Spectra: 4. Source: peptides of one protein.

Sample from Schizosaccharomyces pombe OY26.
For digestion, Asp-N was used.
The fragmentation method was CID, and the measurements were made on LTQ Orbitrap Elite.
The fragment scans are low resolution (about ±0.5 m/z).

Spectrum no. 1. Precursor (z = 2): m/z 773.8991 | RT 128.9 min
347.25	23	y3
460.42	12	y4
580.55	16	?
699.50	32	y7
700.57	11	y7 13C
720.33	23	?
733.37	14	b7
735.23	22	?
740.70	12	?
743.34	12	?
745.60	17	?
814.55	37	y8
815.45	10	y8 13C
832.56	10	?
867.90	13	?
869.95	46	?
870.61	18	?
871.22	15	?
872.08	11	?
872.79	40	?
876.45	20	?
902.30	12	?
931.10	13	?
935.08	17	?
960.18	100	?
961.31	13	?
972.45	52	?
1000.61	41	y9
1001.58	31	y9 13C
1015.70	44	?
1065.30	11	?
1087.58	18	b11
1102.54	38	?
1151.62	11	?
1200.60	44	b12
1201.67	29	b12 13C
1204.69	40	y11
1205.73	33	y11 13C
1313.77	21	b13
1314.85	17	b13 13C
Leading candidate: DGGIGFWDPAAILKS, 99%

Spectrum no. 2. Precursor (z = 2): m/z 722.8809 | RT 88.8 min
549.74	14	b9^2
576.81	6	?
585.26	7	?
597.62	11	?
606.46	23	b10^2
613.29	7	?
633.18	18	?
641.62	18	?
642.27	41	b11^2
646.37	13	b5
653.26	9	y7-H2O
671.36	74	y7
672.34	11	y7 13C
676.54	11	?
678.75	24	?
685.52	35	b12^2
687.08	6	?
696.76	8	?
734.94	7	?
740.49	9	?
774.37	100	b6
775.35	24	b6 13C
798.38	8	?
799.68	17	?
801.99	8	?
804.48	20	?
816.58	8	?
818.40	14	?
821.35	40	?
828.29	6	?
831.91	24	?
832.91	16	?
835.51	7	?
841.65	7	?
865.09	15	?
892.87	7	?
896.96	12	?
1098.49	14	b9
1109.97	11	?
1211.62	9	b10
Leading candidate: DFNRLQPNLLASG, 99%

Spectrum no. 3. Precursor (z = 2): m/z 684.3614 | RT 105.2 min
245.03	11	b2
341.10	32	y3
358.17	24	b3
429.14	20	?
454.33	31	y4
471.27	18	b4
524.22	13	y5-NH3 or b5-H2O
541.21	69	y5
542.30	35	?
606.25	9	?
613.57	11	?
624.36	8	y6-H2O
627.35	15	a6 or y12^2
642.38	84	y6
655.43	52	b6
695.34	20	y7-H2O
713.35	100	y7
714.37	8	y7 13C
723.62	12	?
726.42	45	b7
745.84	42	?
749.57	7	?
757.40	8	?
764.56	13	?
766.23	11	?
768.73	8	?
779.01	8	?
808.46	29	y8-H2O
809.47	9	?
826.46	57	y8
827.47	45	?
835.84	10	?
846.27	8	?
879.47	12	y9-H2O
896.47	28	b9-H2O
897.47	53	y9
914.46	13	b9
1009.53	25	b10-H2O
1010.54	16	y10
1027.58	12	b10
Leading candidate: DELLALATSLNAH, 99%

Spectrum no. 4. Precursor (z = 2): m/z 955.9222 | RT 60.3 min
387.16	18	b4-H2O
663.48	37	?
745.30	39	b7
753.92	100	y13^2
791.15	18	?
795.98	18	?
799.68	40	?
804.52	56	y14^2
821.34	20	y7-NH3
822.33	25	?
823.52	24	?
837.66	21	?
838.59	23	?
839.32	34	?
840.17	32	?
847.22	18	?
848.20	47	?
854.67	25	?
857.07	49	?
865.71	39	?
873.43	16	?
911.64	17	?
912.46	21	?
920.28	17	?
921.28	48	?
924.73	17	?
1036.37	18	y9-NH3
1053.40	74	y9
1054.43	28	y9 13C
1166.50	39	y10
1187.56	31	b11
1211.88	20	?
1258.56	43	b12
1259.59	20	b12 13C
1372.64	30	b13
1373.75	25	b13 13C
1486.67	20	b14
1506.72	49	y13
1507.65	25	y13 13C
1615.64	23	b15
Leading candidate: DSTTPNELSKNANNENY, 99%

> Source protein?
Protein transport protein sec31 (sec31, O13637).

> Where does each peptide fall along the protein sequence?
DGGIGFWDPAAILKS (88-102), DFNRLQPNLLASG (124-136), DSTTPNELSKNANNENY (496-512), DELLALATSLNAH (1174-1186).

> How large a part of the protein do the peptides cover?
58 out of 1224 residues (5%).